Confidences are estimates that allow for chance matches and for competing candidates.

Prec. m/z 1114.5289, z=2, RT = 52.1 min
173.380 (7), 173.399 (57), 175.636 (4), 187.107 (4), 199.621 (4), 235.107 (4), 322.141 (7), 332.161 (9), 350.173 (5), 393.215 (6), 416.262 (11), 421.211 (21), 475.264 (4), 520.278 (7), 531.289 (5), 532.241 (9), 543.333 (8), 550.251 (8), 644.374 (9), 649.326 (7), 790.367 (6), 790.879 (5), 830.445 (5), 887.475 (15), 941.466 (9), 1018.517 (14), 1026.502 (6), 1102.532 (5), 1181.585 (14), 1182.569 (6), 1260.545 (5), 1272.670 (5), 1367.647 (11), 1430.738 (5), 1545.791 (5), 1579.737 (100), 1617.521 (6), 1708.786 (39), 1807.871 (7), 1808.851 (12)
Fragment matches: {"y4": 416.262, "y5 +D": 531.289, "y6 +L": 644.374, "y7 +W": 830.445, "y8 +G": 887.475, "y9 +M": 1018.517, "y10 +Y": 1181.585, "y11 +W": 1367.647, "y13 +PD": 1579.737, "y13++": 790.367, "y14 +Q[Deamidated]": 1708.786, "y15 +V": 1807.871, "b2 +VS": 187.107, "b3 +Y": 350.173, "b4 +A": 421.211, "b5 +V": 520.278, "b6 +Q[Deamidated]": 649.326, "b3-H2O": 332.161, "a4": 393.215, "internal YA": 235.107, "internal SYA": 322.141}
Peptide call: VSYAVQ[Deamidated]PDWYMGWLDGALR (near certain)
Error: +1.1 ppm
Share of listed intensity explained: 64%
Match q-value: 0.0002
Protein match: Cytochrome bc1 complex cytochrome b subunit (qcrB, A0A0D8FWC6)
Residues: 293-311
Species: Ferrimicrobium acidiphilum
Residues whose order the peaks leave open: V1-S2, P7-D8, G16-R19

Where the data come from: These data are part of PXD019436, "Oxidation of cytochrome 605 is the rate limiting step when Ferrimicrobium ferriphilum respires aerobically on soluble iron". Origin (species): Ferrimicrobium acidiphilum DSM 19497. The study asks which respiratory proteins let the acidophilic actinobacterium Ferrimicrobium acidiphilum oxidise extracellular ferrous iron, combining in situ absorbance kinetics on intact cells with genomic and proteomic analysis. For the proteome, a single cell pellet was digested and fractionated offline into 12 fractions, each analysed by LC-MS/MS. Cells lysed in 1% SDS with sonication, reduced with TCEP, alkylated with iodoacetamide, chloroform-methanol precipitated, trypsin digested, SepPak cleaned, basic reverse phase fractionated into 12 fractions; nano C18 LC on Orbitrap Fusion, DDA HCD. Sample details: run type: fraction series; strain: DSM 19497; material: cells; fraction: basic reverse phase fraction 03. Enzymatic digestion was performed using trypsin. Note that the data were acquired on Orbitrap Fusion with HCD fragmentation.